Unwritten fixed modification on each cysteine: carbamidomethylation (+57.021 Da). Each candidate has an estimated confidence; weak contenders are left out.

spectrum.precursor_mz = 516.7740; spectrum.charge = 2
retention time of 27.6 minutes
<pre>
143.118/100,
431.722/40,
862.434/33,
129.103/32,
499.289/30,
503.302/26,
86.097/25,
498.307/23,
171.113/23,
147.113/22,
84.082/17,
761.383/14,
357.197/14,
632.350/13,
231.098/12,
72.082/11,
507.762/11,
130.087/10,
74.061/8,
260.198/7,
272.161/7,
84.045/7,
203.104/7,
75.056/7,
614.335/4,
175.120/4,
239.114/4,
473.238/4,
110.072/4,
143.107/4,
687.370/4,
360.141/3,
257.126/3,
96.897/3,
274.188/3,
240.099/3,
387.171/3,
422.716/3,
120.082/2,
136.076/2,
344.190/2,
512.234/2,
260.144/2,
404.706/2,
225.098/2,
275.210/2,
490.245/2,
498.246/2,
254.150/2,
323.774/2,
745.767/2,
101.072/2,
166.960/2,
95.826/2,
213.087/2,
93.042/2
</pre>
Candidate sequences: {"GITEEPMKK": 0.99}
Precursor mass error: +1.3 ppm | Intensity explained: 74% | Bond coverage: 6 of 8 | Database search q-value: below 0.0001 | Taxon: Mus musculus | Residues the ladder does not order: G1-I2, P6-M7
Peak annotations:
147.113	y1
275.210	y2
503.302	y4
632.350	y5
761.383	y6
862.434	y7
431.722	y7(2+)
171.113	b2
272.161	b3
129.103	y1-H2O
130.087	y1-NH3
614.335	y5-H2O
422.716	y7-H2O(2+)
254.150	b3-H2O
512.234	b5-H2O
143.118	a2
203.104	internal-TE-CO
213.087	internal-TE-H2O
231.098	internal-TE
260.144	internal-MK
357.197	internal-PMK
360.141	internal-TEE
74.061	imm. T
84.045	imm. E-H2O
84.082	imm. K-NH3
86.097	imm. L/I

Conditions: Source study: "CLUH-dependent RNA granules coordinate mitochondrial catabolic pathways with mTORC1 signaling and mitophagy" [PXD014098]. The sample material stems from Mus musculus. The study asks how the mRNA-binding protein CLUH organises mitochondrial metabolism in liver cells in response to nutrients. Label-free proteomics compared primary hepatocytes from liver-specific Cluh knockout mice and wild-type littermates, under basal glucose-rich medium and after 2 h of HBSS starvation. Conditions of this sample: material: primary hepatocytes; genotype: liver-specific Cluh knockout. For digestion, trypsin was used. Instrument: Q Exactive; fragmentation: HCD.